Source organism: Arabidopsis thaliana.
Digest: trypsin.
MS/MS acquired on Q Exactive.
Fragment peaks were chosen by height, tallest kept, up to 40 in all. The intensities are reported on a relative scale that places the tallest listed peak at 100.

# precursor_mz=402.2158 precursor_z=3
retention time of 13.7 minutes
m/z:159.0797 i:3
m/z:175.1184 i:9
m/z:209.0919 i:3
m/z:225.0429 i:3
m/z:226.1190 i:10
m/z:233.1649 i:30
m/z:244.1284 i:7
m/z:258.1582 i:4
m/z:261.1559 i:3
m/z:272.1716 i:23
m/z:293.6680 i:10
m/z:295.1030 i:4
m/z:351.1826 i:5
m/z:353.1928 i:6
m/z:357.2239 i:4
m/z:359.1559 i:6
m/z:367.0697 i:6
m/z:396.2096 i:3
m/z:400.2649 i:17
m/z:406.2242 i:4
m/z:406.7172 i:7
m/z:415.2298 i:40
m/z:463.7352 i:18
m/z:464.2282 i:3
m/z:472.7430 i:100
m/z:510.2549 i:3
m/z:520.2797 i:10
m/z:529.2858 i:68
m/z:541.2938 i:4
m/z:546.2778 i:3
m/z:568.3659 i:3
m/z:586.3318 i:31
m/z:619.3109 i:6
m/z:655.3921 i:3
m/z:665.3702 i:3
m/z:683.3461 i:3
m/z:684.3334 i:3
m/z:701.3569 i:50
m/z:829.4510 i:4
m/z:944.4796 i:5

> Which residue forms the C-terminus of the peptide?
R = arginine.

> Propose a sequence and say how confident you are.
1. FLDKDGEKPR [almost certain]

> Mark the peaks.
472.7430 (y8 2+) | 529.2858 (y9 2+) | 701.3569 (y6) | 415.2298 (y7 2+) | 586.3318 (y5) | 233.1649 (a2) | 272.1716 (y2) | 463.7352 (y8-H2O 2+) | 400.2649 (y3) | 520.2797 (y9-H2O 2+) | 293.6680 (y5 2+) | 175.1184 (y1) | 244.1284 (b4-NH3 2+) | 406.7172 (y7-NH3 2+) | 359.1559 (int. DKD) | 353.1928 (y9 3+) | 619.3109 (b5) | 944.4796 (y8) | 351.1826 (y6 2+) | 406.2242 (y7-H2O 2+) | 829.4510 (y7) | 684.3334 (y6-NH3) | 464.2282 (y8-NH3 2+) | 396.2096 (parent-H2O 3+) | 683.3461 (y6-H2O)